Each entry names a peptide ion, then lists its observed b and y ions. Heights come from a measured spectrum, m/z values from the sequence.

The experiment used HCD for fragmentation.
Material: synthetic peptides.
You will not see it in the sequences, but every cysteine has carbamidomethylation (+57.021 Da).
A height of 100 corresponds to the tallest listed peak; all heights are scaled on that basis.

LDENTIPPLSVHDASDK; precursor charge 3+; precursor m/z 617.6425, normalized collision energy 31
147.113|3 y1, 229.118|13 b2,
262.140|2 y2, 336.651|1 y6++,
349.172|2 y3, 358.161|3 b3,
420.209|5 y4, 472.204|1 b4,
486.243|1 y9++, 534.770|15 y10++,
573.251|4 b5, 583.296|100 y11++,
639.838|2 y12++, 672.295|5 y6,
686.336|1 b6, 747.383|2 y14++,
771.363|2 y7, 858.395|6 y8,
971.479|3 y9, 1068.532|11 y10,
1165.585|24 y11

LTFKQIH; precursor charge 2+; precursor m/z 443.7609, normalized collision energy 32
156.077|100 y1, 215.139|26 b2,
263.161|5 y4++, 269.161|36 y2,
336.695|39 y5++, 387.219|63 y6++,
397.219|29 y3, 490.302|4 b4,
525.314|61 y4, 618.361|34 b5,
672.383|59 y5, 731.445|5 b6,
773.430|29 y6

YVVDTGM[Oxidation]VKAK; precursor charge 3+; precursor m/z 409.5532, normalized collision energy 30
147.113|33 y1, 263.139|44 b2,
296.678|4 y5++, 325.189|9 y6++,
346.245|26 y3, 362.207|4 b3,
375.713|48 y7++, 433.226|48 y8++,
445.313|21 y4, 477.234|4 b4,
482.760|64 y9++, 532.294|11 y10++,
592.349|14 y5, 635.304|4 b6,
649.370|46 y6, 750.418|80 y7,
865.445|100 y8, 964.513|6 y9

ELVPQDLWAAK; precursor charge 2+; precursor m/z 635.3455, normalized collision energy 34
147.113|10 y1, 218.150|9 y2,
243.134|100 b2, 289.187|10 y3,
342.202|5 b3, 464.748|86 y8++,
475.266|18 y4, 514.282|3 y9++,
588.350|12 y5, 703.377|21 y6,
831.436|15 y7, 928.489|96 y8,
1027.557|7 y9

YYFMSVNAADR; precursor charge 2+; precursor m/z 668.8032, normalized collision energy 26
175.119|6 y1, 290.146|2 y2,
327.134|54 b2, 361.183|4 y3,
432.220|5 y4, 474.202|27 b3,
505.740|6 y9++, 546.263|20 y5,
587.271|2 y10++, 645.331|17 y6,
732.363|66 y7, 863.404|55 y8,
1010.472|100 y9, 1173.536|8 y10

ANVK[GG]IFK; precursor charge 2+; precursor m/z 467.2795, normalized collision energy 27
147.113|42 y1, 186.087|96 b2,
285.156|15 b3, 294.181|49 y2,
374.739|16 y5++, 407.265|38 y3,
431.761|19 y6++, 527.294|8 b4,
640.378|10 b5, 649.403|100 y4,
748.472|87 y5, 787.446|11 b6,
862.515|15 y6

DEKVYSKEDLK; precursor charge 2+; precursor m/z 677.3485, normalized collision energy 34
147.113|46 y1, 245.077|33 b2,
260.197|74 y2, 373.172|17 b3,
375.224|20 y3, 472.240|50 b4,
504.266|13 y4, 555.314|33 y9++,
619.835|19 y10++, 635.304|14 b5,
719.393|41 y6, 722.336|9 b6,
882.457|100 y7, 979.473|10 b8,
981.525|66 y8, 1094.500|17 b9

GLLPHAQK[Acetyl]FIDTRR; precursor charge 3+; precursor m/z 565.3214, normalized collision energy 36
171.113|13 b2, 175.119|17 y1,
216.638|17 y3++, 284.197|3 b3,
432.268|14 y3, 489.280|2 y7++,
547.295|2 y4, 553.309|8 y8++,
588.828|58 y9++, 657.357|38 y10++,
705.884|100 y11++, 762.426|5 y12++,
1176.648|2 y9

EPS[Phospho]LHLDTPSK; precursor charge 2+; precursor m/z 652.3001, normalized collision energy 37
147.113|62 y1, 227.103|3 b2,
234.145|51 y2, 331.198|100 y3,
399.211|32 y7++, 432.245|62 y4,
455.753|4 y8++, 547.272|34 y5,
660.356|55 y6, 797.415|47 y7,
910.499|11 y8

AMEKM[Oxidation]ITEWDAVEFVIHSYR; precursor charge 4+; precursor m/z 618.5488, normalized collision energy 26
175.119|3 y1, 203.085|13 b2,
281.640|2 y4++, 332.127|2 b3,
338.182|6 y2, 360.675|1 b6++,
383.873|1 y9+++, 387.716|1 y6++,
411.198|20 b7++, 425.214|13 y3,
460.222|3 b4, 461.251|14 y7++,
475.720|6 b8++, 507.921|11 y12+++,
525.772|35 y8++, 562.273|26 y4,
568.759|7 b9++, 575.306|47 y9++,
607.258|7 b5, 610.825|64 y10++,
626.273|12 b10++, 661.791|6 b11++,
668.338|100 y11++, 671.324|1 y16+++,
675.357|22 y5, 714.023|5 y17+++,
720.342|24 b6, 757.037|20 y18+++,
761.378|67 y12++, 774.426|14 y6,
800.717|4 y19+++, 821.390|12 b7,
825.899|30 y13++, 876.423|10 y14++,
921.494|16 y7, 950.432|40 b8,
1050.537|16 y8, 1149.605|3 y9,
1220.642|1 y10

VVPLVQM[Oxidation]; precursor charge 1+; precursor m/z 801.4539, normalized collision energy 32
166.053|30 y1, 199.144|6 b2,
294.112|41 y2, 296.197|11 b3,
393.180|24 y3, 409.281|21 b4,
506.264|3 y4, 508.349|5 b5,
603.317|100 y5

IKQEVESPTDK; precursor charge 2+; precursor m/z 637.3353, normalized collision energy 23
147.113|13 y1, 242.186|61 b2,
262.140|2 y2, 363.187|2 y3,
370.245|21 b3, 460.240|15 y4,
499.287|10 b4, 516.746|14 y9++,
547.272|26 y5, 580.793|55 y10++,
598.356|16 b5, 676.315|26 y6,
727.398|15 b6, 775.383|24 y7,
814.430|7 b7, 904.426|35 y8,
1012.531|4 b9, 1032.484|100 y9,
1127.558|10 b10